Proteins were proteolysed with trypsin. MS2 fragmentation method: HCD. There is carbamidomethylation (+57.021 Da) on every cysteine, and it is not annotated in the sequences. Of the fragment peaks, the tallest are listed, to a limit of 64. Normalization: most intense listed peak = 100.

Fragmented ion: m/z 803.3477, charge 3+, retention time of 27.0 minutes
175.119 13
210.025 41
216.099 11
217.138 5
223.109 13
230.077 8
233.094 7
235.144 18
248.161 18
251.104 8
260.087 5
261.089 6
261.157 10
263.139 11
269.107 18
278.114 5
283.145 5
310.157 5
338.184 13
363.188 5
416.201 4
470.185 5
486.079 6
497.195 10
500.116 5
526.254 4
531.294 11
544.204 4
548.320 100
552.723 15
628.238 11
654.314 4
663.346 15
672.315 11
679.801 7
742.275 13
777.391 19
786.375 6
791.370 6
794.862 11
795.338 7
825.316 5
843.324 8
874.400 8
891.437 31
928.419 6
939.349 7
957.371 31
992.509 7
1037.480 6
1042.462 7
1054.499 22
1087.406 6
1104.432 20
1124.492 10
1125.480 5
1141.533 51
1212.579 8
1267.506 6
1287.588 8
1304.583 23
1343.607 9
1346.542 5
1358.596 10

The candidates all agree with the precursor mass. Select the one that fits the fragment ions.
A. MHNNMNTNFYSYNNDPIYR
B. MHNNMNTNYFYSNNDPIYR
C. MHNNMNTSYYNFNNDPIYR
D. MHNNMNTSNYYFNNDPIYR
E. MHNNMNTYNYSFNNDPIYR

Choice A, MHNNMNTNFYSYNNDPIYR. For the b and y ions, the match counts are 18 for A, 14 for B, 11 for C, 11 for D and 11 for E.

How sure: confident
Ions assigned: {"175.119": "y1", "338.184": "y2", "548.320": "y4", "663.346": "y5", "777.391": "y6", "891.437": "y7", "1054.499": "y8", "1141.533": "y9", "1304.583": "y10", "269.107": "b2", "497.195": "b4", "628.238": "b5", "742.275": "b6", "843.324": "b7", "957.371": "b8", "1104.432": "b9", "552.723": "b9^2", "1267.506": "b10", "531.294": "y4-NH3", "874.400": "y7-NH3", "1037.480": "y8-NH3", "1124.492": "y9-NH3", "1287.588": "y10-NH3", "825.316": "b7-H2O", "939.349": "b8-H2O", "470.185": "b8-H2O^2", "1087.406": "b9-NH3", "544.204": "b9-NH3^2", "216.099": "int(NT)", "223.109": "int(YS-CO)", "230.077": "int(ND)", "233.094": "int(YS-H2O)", "251.104": "int(YS)", "278.114": "int(YN)"}